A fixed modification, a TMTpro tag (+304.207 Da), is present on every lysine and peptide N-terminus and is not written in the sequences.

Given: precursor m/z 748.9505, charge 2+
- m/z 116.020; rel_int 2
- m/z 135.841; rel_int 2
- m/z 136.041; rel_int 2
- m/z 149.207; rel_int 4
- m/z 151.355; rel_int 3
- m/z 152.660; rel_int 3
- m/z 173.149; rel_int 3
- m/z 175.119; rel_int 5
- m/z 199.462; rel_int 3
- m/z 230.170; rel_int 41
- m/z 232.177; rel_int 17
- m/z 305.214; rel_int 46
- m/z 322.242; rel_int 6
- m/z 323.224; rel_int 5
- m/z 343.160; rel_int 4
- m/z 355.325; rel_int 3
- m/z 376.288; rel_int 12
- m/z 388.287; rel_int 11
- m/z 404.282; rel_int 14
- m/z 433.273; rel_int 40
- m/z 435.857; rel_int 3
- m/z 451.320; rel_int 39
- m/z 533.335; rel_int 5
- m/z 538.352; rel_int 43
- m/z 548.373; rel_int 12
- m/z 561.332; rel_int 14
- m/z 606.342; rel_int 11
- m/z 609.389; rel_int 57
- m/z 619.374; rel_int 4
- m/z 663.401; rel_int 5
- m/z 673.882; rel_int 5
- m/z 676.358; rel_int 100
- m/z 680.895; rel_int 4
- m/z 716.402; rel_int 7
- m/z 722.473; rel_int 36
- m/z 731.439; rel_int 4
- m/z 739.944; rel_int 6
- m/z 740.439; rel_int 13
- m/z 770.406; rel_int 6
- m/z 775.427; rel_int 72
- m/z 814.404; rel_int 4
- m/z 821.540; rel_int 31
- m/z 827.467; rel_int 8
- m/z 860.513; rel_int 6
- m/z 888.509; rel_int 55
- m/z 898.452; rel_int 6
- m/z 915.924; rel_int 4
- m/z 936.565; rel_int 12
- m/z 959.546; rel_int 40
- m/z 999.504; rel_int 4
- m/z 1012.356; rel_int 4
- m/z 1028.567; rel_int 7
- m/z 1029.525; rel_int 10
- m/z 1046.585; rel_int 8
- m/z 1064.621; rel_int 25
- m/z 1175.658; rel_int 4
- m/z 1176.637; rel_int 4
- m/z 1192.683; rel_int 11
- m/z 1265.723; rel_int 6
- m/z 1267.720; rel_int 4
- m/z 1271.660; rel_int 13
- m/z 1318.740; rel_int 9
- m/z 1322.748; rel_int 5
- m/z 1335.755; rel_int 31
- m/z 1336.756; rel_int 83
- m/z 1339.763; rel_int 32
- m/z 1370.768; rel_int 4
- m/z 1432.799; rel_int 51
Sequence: QQDVIASK
Probability: 99%
Competing matches: none
Molecular formula: C53[13C]14H115N13[15N]4O20
Calculated mass: 1495.8855 Da
Error: +0.6 ppm
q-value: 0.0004
Source protein: Lactotransferrin (Ltf, P08071)
Protein positions: 353-360
Precursor neutral mass: 1495.886 Da
Residues whose order the peaks leave open: none
Fragment ions: {"whole tag": 305.214, "QDV internal": 343.160, "b1": 433.273, "y1": 451.320, "a2": 533.335, "y2": 538.352, "b2": 561.332, "y3": 609.389, "b3": 676.358, "y4": 722.473, "parent-H2O++": 739.944, "parent-NH3++": 740.439, "b4": 775.427, "y5": 821.540, "a5": 860.513, "b5": 888.509, "y6": 936.565, "b6": 959.546, "b7-H2O": 1028.567, "b7": 1046.585, "y7": 1064.621}

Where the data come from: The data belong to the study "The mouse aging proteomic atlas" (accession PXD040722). This one is from Mus musculus. Sample conditions: strain: C57BL/6J; genotype: wild type; mixed in run: ages 6, 15, 24 and 30 months. The sample was digested using trypsin. The mass spectrometer was Orbitrap Fusion Lumos.